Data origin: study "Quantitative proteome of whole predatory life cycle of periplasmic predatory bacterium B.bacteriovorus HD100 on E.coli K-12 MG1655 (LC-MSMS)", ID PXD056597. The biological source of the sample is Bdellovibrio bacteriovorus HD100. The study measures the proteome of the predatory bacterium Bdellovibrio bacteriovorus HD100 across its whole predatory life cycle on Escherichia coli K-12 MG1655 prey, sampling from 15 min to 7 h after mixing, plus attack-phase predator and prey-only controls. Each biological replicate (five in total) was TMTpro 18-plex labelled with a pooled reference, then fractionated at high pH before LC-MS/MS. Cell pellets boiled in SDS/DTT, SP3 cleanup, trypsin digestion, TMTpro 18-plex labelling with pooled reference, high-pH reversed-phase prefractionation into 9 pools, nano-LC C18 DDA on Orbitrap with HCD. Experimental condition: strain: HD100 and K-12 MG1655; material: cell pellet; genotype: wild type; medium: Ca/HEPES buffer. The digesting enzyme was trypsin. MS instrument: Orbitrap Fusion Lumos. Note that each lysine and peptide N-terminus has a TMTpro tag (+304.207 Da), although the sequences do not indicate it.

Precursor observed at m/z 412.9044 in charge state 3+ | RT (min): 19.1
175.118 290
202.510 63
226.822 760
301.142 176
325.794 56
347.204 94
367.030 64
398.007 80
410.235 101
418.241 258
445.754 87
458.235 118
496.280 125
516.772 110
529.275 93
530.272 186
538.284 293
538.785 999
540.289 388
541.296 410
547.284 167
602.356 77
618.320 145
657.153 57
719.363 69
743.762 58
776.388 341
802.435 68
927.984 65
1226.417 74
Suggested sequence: RGTAEATAR - very strong
Modifications: only the fixed ones
Calculated mass: 1235.6907 Da
Precursor mass error: +0.6 ppm
Protein: DUF1585 domain-containing protein (Bd2532, Q6MK78)
Organism: Bdellovibrio bacteriovorus
Precursor neutral mass: 1235.691 Da
Fragment ions:
175.12  y1
347.20  y3
410.24  b5(2+)
418.24  y4
445.75  b6(2+)
496.28  b7(2+)
529.28  y5-H2O
547.28  y5
602.36  b3-NH3
618.32  y6
719.36  y7
776.39  y8
802.44  b5-NH3